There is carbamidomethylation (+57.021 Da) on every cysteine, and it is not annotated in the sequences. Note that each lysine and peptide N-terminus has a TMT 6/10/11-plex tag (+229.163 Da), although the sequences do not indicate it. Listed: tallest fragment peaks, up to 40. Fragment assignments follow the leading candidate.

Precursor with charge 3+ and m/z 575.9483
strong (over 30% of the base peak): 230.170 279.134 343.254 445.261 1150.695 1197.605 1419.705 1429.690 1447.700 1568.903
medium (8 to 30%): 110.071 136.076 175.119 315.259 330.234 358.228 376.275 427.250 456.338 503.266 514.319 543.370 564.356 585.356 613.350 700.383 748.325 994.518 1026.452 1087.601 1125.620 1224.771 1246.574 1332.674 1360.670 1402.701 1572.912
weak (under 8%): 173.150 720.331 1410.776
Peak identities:
279.134 → y2 +PY
1026.452 → y8
358.228 → b1 +Q
445.261 → b2 +S
613.350 → b4 +PA
700.383 → b5 +S
1197.605 → b9
1360.670 → b10 +Y
1447.700 → b11 +S
427.250 → b2-H2O
1429.690 → b11-H2O
330.234 → a1
514.319 → a3
585.356 → a4
1332.674 → a10
1419.705 → a11
748.325 → internal PERDYS
136.076 → immonium Y
230.170 → whole tag
Rank 1: QSPASPERDYSPY (near certain, 99%)
Mods: only the fixed ones
Monoisotopic mass: 1724.8209 Da
Matched intensity: 59%
Backbone bonds with an ion: 7 of 12
Protein's organism: Homo sapiens
Measured neutral mass: 1724.823 Da
Termini: one end was not made by the enzyme
Residues the ladder does not order: P3-A4, P6-D9, P12-Y13

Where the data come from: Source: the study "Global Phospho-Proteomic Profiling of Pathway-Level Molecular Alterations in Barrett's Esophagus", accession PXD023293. The sample originates from Homo sapiens. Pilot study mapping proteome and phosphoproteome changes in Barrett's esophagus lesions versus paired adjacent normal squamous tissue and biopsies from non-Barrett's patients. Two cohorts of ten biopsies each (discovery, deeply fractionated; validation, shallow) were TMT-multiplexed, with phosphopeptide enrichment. Experimental condition: material: esophageal biopsy; multiplexed: Barrett's esophagus, paired adjacent normal and non-Barrett's control biopsies. Proteolysis was carried out with trypsin. The data come from Q Exactive HF-X. Charge deconvolution was applied to those fragments whose charge was readable.